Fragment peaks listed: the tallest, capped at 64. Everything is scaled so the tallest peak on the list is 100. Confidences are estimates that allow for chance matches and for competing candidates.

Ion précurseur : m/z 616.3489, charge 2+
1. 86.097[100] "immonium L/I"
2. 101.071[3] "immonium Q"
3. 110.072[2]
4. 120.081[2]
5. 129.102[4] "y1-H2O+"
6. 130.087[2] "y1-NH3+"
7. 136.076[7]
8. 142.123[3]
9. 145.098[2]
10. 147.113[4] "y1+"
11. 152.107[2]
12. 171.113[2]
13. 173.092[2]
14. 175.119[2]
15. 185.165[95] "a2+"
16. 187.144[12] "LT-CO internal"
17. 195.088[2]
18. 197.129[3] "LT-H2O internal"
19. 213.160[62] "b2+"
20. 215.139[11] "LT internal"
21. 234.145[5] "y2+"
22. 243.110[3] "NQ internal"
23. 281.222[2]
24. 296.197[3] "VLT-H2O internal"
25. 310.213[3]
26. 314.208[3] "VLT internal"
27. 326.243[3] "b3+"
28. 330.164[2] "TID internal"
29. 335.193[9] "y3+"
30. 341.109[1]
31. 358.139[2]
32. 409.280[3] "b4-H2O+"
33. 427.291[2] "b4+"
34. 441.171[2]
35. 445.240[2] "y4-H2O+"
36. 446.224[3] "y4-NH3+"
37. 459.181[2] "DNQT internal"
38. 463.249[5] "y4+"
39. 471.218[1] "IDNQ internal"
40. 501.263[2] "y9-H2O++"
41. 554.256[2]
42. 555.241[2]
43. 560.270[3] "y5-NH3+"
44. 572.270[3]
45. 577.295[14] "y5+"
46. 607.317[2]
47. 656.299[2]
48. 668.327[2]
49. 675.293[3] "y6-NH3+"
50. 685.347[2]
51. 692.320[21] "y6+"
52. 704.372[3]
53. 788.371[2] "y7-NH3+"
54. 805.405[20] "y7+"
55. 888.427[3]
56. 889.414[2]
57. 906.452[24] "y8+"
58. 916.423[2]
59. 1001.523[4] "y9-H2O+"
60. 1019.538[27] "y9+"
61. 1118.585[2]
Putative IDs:
1. IVLTIDNQTSK (firm)
Modifications: none; Elemental formula: C53H94N14O19; Share of listed intensity explained: 88%; Backbone bonds with an ion: 9 of 10; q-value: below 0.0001; Observed mass: 1230.683 Da; Residues the ladder does not order: I1-V2

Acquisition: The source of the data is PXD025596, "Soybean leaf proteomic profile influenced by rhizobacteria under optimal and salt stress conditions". The analysed material came from Glycine max. Sample conditions: material: leaf; setting: growth chamber, vermiculite; time: 28 days after planting. Digested with trypsin. Spectra were acquired on Q Exactive HF.